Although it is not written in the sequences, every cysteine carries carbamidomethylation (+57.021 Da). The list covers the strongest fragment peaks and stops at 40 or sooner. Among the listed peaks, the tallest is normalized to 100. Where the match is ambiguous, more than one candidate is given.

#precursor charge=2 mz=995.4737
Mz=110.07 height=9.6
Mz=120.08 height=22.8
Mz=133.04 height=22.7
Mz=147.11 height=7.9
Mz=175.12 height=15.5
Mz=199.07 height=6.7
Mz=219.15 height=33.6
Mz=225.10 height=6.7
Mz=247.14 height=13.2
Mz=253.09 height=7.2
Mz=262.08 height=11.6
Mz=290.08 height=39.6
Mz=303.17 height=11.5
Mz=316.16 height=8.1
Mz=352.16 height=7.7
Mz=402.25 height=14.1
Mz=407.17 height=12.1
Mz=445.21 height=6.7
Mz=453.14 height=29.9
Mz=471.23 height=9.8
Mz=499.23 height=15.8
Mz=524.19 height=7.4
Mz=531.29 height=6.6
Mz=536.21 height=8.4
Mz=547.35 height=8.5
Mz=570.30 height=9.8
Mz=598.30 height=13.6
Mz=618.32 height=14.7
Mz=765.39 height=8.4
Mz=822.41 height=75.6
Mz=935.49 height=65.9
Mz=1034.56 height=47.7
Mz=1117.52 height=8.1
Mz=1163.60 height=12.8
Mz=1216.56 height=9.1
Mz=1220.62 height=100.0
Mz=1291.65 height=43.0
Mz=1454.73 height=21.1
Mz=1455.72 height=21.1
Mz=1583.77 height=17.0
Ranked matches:
1) FVCEYAGEVLGFSEVQR (prob. 99%)
Error: +1.3 ppm
Matched intensity: 80%
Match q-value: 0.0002
Stretches of unproven order: F1-V2
Marked peaks:
Mz=110.07 height=9.6 annotation=?
Mz=120.08 height=22.8 annotation=imm F
Mz=133.04 height=22.7 annotation=imm C(cam)
Mz=147.11 height=7.9 annotation=?
Mz=175.12 height=15.5 annotation=y1
Mz=199.07 height=6.7 annotation=?
Mz=219.15 height=33.6 annotation=a2
Mz=225.10 height=6.7 annotation=?
Mz=247.14 height=13.2 annotation=b2
Mz=253.09 height=7.2 annotation=?
Mz=262.08 height=11.6 annotation=internal CE-28
Mz=290.08 height=39.6 annotation=internal CE
Mz=303.17 height=11.5 annotation=y2
Mz=316.16 height=8.1 annotation=?
Mz=352.16 height=7.7 annotation=?
Mz=402.25 height=14.1 annotation=y3
Mz=407.17 height=12.1 annotation=b3
Mz=445.21 height=6.7 annotation=?
Mz=453.14 height=29.9 annotation=internal CEY
Mz=471.23 height=9.8 annotation=?
Mz=499.23 height=15.8 annotation=?
Mz=524.19 height=7.4 annotation=?
Mz=531.29 height=6.6 annotation=y4
Mz=536.21 height=8.4 annotation=b4
Mz=547.35 height=8.5 annotation=?
Mz=570.30 height=9.8 annotation=?
Mz=598.30 height=13.6 annotation=?
Mz=618.32 height=14.7 annotation=y5
Mz=765.39 height=8.4 annotation=y6
Mz=822.41 height=75.6 annotation=y7
Mz=935.49 height=65.9 annotation=y8
Mz=1034.56 height=47.7 annotation=y9
Mz=1117.52 height=8.1 annotation=?
Mz=1163.60 height=12.8 annotation=y10
Mz=1216.56 height=9.1 annotation=?
Mz=1220.62 height=100.0 annotation=y11
Mz=1291.65 height=43.0 annotation=y12
Mz=1454.73 height=21.1 annotation=y13
Mz=1455.72 height=21.1 annotation=?
Mz=1583.77 height=17.0 annotation=y14

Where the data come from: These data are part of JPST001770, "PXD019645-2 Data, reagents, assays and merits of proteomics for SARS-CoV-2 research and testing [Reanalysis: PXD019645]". Cell line proteomes, deep-scale with peptide fractionation; LC-MS/MS on an Orbitrap Fusion Lumos; reanalysed with MaxQuant. Proteolysis: trypsin. The mass spectrometer was Orbitrap Fusion Lumos.